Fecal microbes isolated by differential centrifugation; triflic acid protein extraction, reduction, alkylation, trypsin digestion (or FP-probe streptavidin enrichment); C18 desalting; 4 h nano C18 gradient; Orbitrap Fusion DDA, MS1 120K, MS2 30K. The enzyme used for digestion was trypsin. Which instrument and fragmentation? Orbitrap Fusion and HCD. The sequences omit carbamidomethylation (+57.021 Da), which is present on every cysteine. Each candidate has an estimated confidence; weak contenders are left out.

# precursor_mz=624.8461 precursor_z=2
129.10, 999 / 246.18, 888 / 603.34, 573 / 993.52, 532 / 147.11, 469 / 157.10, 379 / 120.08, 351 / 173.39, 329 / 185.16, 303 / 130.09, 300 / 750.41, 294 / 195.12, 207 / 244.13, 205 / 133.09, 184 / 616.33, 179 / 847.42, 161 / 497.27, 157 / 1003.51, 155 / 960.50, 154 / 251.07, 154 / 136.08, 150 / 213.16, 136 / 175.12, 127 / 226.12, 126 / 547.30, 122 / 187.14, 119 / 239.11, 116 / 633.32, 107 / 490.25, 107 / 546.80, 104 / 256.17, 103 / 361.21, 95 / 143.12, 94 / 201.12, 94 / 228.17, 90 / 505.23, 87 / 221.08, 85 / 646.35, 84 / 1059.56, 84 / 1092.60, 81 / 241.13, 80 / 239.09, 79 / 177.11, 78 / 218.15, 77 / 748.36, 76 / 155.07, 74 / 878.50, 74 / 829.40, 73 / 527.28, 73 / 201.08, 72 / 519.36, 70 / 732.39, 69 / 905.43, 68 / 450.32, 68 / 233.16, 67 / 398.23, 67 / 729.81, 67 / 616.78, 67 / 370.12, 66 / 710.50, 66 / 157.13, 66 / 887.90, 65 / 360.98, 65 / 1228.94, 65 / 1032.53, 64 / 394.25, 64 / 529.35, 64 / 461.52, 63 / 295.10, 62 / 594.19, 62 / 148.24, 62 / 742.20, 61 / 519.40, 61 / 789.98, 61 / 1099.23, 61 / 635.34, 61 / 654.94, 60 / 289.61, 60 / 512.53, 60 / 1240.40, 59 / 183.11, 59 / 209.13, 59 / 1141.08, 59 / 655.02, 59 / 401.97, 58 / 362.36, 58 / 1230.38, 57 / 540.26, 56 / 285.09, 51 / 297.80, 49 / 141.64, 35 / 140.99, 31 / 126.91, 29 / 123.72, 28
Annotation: 147.11 (y1 +K) | 246.18 (y2 +V) | 361.21 (y3 +D) | 490.25 (y4 +E) | 603.34 (y5 +L) | 750.41 (y6 +F) | 878.50 (y7 +K) | 993.52 (y8 +D) | 497.27 (y8^2+) | 1092.60 (y9 +V) | 546.80 (y9^2+) | 157.10 (b1 +[Carbamyl]-L) | 256.17 (b2 +V) | 646.35 (b5 +DKF) | 1003.51 (b8 +LED) | 130.09 (y1-NH3) | 732.39 (y6-H2O) | 129.10 (a1) | 228.17 (a2) | 616.33 (p-NH3^2+) | 244.13 (int DK) | 505.23 (int FLED) | 120.08 (Imm-F) | 547.30 (y9^2+ isotope)
Call: [Carbamyl]-LVDKFLEDVK (90%)
Mods: carbamylation on the N-terminus
Elemental formula: C57H93N13O18
Bond coverage: 9 of 9
Precursor neutral mass: 1247.678 Da